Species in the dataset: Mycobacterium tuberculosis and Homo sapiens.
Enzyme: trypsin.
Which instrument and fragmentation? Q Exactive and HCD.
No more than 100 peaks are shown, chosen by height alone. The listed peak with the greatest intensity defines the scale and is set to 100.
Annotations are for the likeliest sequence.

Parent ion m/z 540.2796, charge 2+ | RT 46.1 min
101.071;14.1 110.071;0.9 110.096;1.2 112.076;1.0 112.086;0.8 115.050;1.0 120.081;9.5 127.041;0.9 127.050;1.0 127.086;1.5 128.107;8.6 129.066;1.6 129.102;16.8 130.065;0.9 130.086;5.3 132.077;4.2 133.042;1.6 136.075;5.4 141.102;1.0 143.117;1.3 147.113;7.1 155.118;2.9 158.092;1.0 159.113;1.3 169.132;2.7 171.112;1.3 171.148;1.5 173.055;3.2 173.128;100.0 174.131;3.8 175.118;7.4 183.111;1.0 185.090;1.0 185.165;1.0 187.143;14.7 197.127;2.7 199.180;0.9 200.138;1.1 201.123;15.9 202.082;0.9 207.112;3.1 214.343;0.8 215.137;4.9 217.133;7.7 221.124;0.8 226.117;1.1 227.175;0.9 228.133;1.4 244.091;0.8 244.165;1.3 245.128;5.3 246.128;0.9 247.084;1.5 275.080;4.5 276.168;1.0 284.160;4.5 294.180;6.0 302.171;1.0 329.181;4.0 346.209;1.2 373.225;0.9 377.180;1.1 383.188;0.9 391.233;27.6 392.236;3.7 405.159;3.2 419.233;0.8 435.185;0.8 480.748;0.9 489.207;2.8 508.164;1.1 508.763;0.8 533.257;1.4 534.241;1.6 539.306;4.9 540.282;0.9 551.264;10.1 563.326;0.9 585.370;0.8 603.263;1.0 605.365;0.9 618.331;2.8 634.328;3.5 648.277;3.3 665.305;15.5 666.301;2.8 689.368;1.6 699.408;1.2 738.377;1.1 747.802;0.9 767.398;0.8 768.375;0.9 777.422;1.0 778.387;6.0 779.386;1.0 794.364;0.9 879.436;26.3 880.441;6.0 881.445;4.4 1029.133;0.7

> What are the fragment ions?
a2 at 173.128 | y3 at 391.233 | y7 at 879.436 | y1-18 at 129.102 | b2 at 201.123 | y5 at 665.305 | int TI-28 at 187.143 | y4 at 551.264 | imm(F) at 120.081 | int PF-28 at 217.133 | y1 at 147.113 | y7 13C at 880.441 | y6 at 778.387 | y2 at 294.180 | y1-17 at 130.086 | int PF at 245.128 | int TI at 215.137 | b3-18 at 284.160 | int NC[Carbamidomethyl] at 275.080 | y7 13C2 at 881.445 | int TIN at 329.181 | a2 13C at 174.131 | y3 13C at 392.236 | y5-17 at 648.277 | int C[Carbamidomethyl]PF at 405.159 | int TI-18 at 197.127 | imm(C(cam)) at 133.042 | y4-17 at 534.241 | int NC[Carbamidomethyl]-28 at 247.084 | int IN at 228.133 | int IN-28 at 200.138 | b2-18 at 183.111 | y6 13C at 779.386 | y2-18 at 276.168 | b3 at 302.171 | precursor^2 at 540.282 | b7-18 at 768.375 | y8-18^2 at 480.748 | y3-18 at 373.225

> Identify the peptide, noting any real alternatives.
* TVTINC[Carbamidomethyl]PFK (high)

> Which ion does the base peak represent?
m/z 173.128 corresponds to a2, i.e. the first 2 residues (TV), charge 1+, minus CO.